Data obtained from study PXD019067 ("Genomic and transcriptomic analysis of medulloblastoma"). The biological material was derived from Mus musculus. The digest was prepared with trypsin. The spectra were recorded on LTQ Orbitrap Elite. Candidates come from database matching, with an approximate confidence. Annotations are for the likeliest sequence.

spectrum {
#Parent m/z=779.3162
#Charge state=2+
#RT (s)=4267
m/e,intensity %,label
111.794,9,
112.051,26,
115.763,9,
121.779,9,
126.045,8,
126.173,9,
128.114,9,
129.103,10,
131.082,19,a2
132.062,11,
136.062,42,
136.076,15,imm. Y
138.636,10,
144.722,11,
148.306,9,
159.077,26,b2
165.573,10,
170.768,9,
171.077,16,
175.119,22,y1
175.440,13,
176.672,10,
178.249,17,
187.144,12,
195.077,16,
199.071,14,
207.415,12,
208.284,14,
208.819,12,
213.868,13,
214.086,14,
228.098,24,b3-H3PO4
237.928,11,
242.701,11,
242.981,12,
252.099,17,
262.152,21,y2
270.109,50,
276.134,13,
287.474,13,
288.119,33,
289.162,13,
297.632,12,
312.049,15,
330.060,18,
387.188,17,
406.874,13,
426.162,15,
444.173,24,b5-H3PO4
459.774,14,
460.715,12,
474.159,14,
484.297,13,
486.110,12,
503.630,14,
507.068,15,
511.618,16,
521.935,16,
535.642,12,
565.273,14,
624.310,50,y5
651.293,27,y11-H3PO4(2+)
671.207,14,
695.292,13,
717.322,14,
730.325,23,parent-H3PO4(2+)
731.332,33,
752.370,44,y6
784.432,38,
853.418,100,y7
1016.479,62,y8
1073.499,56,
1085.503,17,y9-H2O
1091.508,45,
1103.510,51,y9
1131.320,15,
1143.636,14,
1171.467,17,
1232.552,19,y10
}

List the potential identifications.
SAS[+79.9663]ESYTQSFQSR, probability 95%

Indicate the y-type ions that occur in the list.
y1, y2, y5, y6, y7, y8, y9 and y10.

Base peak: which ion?
The signal at m/z 853.418 is annotated y7: the last 7 residues (TQSFQSR), charge 1+.

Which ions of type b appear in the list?
b2.